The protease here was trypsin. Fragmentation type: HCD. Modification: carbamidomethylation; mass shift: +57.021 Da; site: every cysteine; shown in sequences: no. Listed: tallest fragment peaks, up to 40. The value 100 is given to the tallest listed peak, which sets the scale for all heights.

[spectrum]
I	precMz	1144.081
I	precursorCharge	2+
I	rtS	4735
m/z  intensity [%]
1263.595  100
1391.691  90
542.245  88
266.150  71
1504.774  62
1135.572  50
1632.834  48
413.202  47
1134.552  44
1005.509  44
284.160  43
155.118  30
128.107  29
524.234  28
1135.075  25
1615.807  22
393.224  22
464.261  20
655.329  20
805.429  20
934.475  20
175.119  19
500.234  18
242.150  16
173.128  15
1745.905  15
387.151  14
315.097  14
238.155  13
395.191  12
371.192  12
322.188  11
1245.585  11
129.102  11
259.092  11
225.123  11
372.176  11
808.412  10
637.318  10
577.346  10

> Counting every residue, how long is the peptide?
It has 19 residues.

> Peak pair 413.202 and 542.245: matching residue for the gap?
Gap: 129.043 | Match: glutamate (E) | Residue mass: 129.043

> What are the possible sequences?
1) [Acetyl]-LQEEIQLKEEAENNLAAFR [confident]

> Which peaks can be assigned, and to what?
ion	m/z
a1	128.107
y1	175.119
int. IQ	242.150
int. EE	259.092
b2-18	266.150
b2	284.160
y2	322.188
int. EIQ	371.192
int. EEI	372.176
int. QEE	387.151
y3	393.224
b3-18	395.191
b3	413.202
y4	464.261
int. QEEI	500.234
b4-18	524.234
b4	542.245
y5	577.346
b5-18	637.318
b5	655.329
y7	805.429
y14-17(2+)	808.412
y8	934.475
y9	1005.509
y10	1134.552
precursor-18(2+)	1135.075
precursor-17(2+)	1135.572
y11-18	1245.585
y11	1263.595
y12	1391.691
y13	1504.774
y14-17	1615.807
y14	1632.834
y15	1745.905

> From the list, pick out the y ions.
y1, y2, y3, y4, y5, y7, y8, y9, y10, y11, y12, y13, y14 and y15.